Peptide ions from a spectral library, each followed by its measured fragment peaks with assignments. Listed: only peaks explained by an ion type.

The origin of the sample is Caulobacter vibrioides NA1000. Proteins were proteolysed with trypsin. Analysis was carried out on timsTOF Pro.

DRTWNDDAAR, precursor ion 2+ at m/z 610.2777
1219.544,100 (p)
1104.519,8 (y9)
903.362,3 (b7)
788.330,3 (b6)
432.220,2 (y4)
317.192,2 (y3)
948.427,2 (y8)
661.290,2 (y6)
356.154,1 (b3-NH3)
How sure: near certain, 99%

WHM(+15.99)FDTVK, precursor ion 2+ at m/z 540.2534
893.418,100 (y7)
324.148,46 (b2)
532.244,39 (p-NH3^2+ iso1)
692.360,38 (y6-CH4SO)
531.741,33 (p-NH3^2+)
1079.503,30 (p)
756.355,25 (y6)
609.320,19 (y5)
591.308,14 (y5-H2O)
467.206,7 (b7^2+)
738.347,7 (y6-H2O)
829.425,6 (y7-CH4SO)
733.282,6 (b5)
How sure: near certain, 99%